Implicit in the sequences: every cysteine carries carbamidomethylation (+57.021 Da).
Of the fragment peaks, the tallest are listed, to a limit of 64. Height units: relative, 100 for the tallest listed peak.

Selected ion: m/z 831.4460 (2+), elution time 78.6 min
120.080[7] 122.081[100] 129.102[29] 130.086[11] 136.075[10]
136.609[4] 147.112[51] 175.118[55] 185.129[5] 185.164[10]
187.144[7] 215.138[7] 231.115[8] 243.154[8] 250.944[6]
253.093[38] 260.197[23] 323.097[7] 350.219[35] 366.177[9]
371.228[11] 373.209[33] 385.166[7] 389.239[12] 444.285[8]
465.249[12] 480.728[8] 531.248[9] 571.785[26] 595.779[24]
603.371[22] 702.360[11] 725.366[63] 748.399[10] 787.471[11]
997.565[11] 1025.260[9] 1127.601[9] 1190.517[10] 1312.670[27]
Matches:
1. VLHDAEGHTVTIELK	very high
Mods: none
Molecular formula: C73H120N20O24
Measured neutral mass: 1660.877 Da
Residues whose order the peaks leave open: V1-L2, A5-E6, G7-T9, T11-I12
Ions assigned: 129.102: y(1)-H2O, 130.086: y(1)-NH3, 147.112: y(1), 185.164: a(2), 187.144: int TI-CO, 215.138: int TI, 253.093: int HD, 260.197: y(2), 350.219: b(3), 366.177: int LHD, 371.228: y(3)-H2O, 389.239: y(3), 465.249: b(4), 480.728: b(9)^2, 571.785: b(11)-H2O^2, 603.371: y(5), 725.366: y(13)^2, 997.565: y(9), 1312.670: y(12)

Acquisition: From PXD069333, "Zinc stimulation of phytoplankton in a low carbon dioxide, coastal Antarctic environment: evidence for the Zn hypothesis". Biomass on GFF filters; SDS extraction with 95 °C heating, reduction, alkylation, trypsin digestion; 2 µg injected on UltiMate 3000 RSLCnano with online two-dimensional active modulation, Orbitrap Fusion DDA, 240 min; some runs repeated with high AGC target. Experimental condition: organism: marine phytoplankton community (marine metagenome); material: seawater particulate biomass on GFF filter; setting: coastal Antarctic surface ocean, shipboard incubation; treatment: iron. Protease for the digest: trypsin. What were the spectra measured on? Orbitrap Fusion.